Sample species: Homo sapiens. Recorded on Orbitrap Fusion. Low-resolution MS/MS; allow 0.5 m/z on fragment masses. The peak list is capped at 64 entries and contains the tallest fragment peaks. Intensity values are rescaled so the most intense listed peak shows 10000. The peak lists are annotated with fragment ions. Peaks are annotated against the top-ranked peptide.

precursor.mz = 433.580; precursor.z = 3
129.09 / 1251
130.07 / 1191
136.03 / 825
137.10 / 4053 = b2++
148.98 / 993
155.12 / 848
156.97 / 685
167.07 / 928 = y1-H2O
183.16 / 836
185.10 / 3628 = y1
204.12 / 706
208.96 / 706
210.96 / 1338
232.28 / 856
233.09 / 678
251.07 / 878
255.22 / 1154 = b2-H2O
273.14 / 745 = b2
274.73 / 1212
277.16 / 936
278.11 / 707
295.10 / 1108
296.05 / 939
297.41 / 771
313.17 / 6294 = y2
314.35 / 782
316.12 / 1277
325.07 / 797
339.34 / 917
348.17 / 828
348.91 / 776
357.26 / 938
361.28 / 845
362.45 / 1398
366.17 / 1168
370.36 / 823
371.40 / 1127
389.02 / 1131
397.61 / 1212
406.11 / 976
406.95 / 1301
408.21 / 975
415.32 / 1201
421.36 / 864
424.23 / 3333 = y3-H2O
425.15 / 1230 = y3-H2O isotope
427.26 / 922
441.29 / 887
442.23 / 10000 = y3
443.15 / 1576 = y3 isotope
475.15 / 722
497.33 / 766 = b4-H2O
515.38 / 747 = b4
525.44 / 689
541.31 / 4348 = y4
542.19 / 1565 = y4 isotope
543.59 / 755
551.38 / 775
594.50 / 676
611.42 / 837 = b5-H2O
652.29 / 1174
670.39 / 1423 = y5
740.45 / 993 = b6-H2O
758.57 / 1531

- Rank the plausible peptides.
  #1 K[+8.0142]K[+8.0142]LENEVEQR[+10.0083], secure, 99%

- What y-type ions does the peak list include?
  y1, y2, y3, y4 and y5.

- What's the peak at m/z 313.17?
  m/z 313.17: y2, the last 2 residues (QR), charge 1+.

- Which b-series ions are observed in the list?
  b2 and b4.